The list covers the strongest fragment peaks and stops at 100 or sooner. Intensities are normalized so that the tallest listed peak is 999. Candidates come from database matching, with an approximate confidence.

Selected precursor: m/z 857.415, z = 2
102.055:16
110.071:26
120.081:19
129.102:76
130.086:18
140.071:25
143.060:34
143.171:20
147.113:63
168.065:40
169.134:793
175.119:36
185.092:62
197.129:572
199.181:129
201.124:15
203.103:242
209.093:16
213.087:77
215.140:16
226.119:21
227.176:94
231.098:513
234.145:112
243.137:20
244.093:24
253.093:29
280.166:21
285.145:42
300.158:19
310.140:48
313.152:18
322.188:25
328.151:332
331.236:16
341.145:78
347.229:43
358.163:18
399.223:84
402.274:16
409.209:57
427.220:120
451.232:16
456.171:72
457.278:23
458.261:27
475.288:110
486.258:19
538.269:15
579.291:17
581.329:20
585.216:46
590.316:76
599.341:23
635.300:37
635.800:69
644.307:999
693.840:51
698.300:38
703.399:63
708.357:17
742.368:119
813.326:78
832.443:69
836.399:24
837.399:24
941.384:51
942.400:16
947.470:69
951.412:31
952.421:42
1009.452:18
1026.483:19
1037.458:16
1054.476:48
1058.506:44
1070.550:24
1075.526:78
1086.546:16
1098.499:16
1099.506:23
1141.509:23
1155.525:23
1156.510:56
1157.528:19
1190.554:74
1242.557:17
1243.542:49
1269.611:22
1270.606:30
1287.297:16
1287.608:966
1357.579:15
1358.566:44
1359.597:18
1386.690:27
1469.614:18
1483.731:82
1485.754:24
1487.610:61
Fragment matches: y11++ (644.31) | y11 (1287.61) | int. PV-CO (169.13) | int. PV (197.13) | b2 (231.10) | b3 (328.15) | a2 (203.10) | b4 (427.22) | y13++ (742.37) | y2 (234.15) | y4 (475.29) | a4 (399.22) | y13 (1483.73) | y9 (1075.53) | int. PDQ (341.15) | b2-H2O (213.09) | y5 (590.32) | y1-H2O (129.10) | y10 (1190.55) | int. PDQD (456.17) | y11-NH3++ (635.80) | y7 (832.44) | y8 (947.47) | y6 (703.40) | y1 (147.11) | b4-H2O (409.21) | y12++ (693.84) | b3-H2O (310.14) | int. PDQDE (585.22) | y9-NH3 (1058.51) | y3 (347.23) | int. PDQDEL (698.30) | y11-H2O++ (635.30) | y4-NH3 (458.26) | int. DQ (244.09) | y4-H2O (457.28) | int. EL (243.14) | a3 (300.16) | int. DEL (358.16) | y1-NH3 (130.09) | int. EL-CO (215.14) | imm. E (102.06) | int. LS (201.12) | y9++ (538.27)
Top hit: TEPVPDQDELDQLSK [very strong]
Theoretical neutral mass: 1712.8105 Da | Share of listed intensity explained: 79% | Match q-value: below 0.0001 | Source protein: Carboxypeptidase A1 (CPA1, P15085) | Organism: Homo sapiens | Precursor neutral mass: 1712.815 Da | Residues the ladder does not order: T1-E2

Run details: Organisms in this study: Homo sapiens and Mus musculus. Recorded for this sample: material: pancreatic islets. Proteins were subjected to digestion with trypsin. How were the spectra acquired? On Q Exactive, using HCD.